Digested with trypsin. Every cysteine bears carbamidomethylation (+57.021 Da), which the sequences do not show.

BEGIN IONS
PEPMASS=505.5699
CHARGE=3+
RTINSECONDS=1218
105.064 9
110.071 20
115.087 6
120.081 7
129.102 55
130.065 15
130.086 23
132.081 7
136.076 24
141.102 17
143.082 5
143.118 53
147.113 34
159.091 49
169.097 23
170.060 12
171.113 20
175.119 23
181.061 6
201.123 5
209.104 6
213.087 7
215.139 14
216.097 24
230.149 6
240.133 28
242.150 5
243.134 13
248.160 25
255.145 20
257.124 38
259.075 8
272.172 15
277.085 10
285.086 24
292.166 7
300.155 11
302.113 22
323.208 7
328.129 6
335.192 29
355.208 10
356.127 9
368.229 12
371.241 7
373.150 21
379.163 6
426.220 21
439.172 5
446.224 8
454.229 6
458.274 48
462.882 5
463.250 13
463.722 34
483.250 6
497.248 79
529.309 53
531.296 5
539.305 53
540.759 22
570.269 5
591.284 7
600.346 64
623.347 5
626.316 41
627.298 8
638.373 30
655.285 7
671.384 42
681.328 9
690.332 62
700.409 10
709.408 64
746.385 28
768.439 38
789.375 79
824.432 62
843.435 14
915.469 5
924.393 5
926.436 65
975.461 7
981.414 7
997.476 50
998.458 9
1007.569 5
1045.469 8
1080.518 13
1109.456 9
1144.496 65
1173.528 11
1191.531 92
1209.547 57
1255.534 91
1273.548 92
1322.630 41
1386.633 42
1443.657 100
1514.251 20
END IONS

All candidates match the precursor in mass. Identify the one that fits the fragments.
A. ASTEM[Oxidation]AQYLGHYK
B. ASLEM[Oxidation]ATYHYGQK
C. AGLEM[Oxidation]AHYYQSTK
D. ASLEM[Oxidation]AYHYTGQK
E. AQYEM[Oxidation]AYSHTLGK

The peptide is AGLEM[Oxidation]AHYYQSTK (C). b and y ions matched in the spectrum: 2 for A, 2 for B, 13 for C, 2 for D and 2 for E.

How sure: 99%
Marked peaks:
110.071: immonium H
129.102: y1-H2O
130.086: y1-NH3
136.076: immonium Y
147.113: y1
230.149: y2-H2O
242.150: b3
248.160: y2
300.155: int. GLE
335.192: y3
446.224: y4-NH3
454.229: b5-CH4SO
462.882: y11+++
463.250: y4
463.722: y7++
626.316: y5
789.375: y6
926.436: y7
997.476: y8
1209.547: y10-CH4SO
1255.534: y10-H2O
1273.548: y10
1322.630: y11-CH4SO
1386.633: y11
1443.657: y12
Probable second peptide in the scan: SQYKPAAPAAASVPR [z=3] - y1 175.119, b2 216.097, y2 272.172, y3 371.241, b3 379.163, y4 458.274, y5 529.309, y6 600.346, y7 671.384, b7 746.385, y8 768.439, b8 843.435, y11 1007.569